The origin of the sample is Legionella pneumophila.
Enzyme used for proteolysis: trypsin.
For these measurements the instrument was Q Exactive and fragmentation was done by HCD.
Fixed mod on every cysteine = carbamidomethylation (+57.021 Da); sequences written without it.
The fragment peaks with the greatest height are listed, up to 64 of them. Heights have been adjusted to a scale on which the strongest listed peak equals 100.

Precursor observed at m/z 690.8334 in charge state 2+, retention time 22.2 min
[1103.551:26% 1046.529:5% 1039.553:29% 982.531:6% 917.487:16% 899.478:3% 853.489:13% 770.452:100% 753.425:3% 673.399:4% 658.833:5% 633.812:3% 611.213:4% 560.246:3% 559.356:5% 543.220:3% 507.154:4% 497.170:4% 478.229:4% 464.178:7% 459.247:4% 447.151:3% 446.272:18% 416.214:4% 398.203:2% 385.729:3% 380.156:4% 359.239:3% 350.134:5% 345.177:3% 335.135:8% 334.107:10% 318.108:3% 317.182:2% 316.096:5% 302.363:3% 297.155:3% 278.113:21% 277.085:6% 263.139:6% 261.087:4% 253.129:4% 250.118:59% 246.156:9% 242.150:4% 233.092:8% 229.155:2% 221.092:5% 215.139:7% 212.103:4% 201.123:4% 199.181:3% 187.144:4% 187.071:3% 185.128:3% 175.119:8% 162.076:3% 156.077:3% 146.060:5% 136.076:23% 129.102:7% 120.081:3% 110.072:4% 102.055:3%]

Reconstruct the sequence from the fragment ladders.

With m/z 690.8334 and charge 2+, the precursor has a neutral mass of 1379.652 Da.

y ions, from the C-terminus, starting at water plus a proton (19.018):
y1 175.119: +156.101 = R
y2 246.156: +71.037 = A
y3 359.239: +113.083 = L/I
y4 446.272: +87.033 = S
y5 559.356: +113.084 = L/I
y6 673.399: +114.043 = N
y7 770.452: +97.053 = P
y8 917.487: +147.035 = M(+15.99)
y9 1046.529: +129.042 = E
y10 1103.551: +57.022 = G
The whole peptide (MH+) lies 277.11 above the last y ion, matching a mass that would fit N + Y

The b series is read from the N-terminus and starts from a proton (1.007):
b2 278.113: +277.106 = a mass that would fit N + Y
b3 335.135: +57.022 = G
b4 464.178: +129.043 = E
b5 611.213: +147.035 = M(+15.99)

Together the steps give {277.106}GEM[+15.9949]PNLSLAR, with each open stretch written as its mass. Any L could be I.

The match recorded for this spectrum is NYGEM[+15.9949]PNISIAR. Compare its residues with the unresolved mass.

- NY: calculated 277.106, observed 277.106
Total: 1379.650 Da calculated, 1379.652 Da from the precursor.

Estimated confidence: 0.99
Peak labels: 102.055 [imm(E)] | 136.076 [imm(Y)] | 175.119 [y1] | 185.128 [int IA] | 187.071 [int GE] | 201.123 [int IS] | 212.103 [int PN] | 221.092 [int YG] | 246.156 [y2] | 250.118 [a2] | 261.087 [b2-17] | 277.085 [int EM[+15.9949]] | 278.113 [b2] | 316.096 [int GEM[+15.9949]-18] | 318.108 [b3-17] | 334.107 [int GEM[+15.9949]] | 335.135 [b3] | 350.134 [int YGE] | 359.239 [y3] | 385.729 [y7(2+)] | 446.272 [y4] | 447.151 [b4-17] | 459.247 [y8(2+)] | 464.178 [b4] | 497.170 [int YGEM[+15.9949]] | 559.356 [y5] | 611.213 [b5] | 633.812 [y11(2+)] | 658.833 [prec-64(2+)] | 673.399 [y6] | 753.425 [y7-17] | 770.452 [y7] | 853.489 [y8-64] | 899.478 [y8-18] | 917.487 [y8] | 982.531 [y9-64] | 1039.553 [y10-64] | 1046.529 [y9] | 1103.551 [y10]